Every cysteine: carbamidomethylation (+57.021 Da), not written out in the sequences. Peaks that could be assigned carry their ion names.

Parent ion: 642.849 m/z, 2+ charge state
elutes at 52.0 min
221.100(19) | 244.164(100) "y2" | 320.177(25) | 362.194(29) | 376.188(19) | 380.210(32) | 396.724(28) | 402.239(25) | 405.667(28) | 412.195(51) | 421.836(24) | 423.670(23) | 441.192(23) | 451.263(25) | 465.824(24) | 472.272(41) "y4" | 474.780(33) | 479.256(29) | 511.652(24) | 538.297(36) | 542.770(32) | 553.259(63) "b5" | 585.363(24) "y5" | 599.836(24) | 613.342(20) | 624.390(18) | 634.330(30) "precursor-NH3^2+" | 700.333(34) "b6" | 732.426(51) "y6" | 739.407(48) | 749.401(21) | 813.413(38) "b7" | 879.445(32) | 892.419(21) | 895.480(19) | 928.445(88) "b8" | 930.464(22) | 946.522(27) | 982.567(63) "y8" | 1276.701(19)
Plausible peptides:
- SSQHLFLDLPK (secure, 99%)
Modifications: none | Matched intensity: 40% | Backbone bonds with an ion: 6 of 10 | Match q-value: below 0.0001 | Protein match: Methionine--tRNA ligase, cytoplasmic (MARS1, Q2T9L8) | Location: 446-456 | Precursor neutral mass: 1283.683 Da | Order not shown by the fragments: S1-Q3, H4-L5, P10-K11

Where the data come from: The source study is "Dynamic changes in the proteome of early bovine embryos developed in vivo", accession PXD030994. Species of origin: Bos taurus. Experimental condition: strain: Holstein (donor dams); material: pooled embryos; setting: developed in vivo; time: blastocyst. Protein digestion was performed with trypsin. MS used: timsTOF Pro.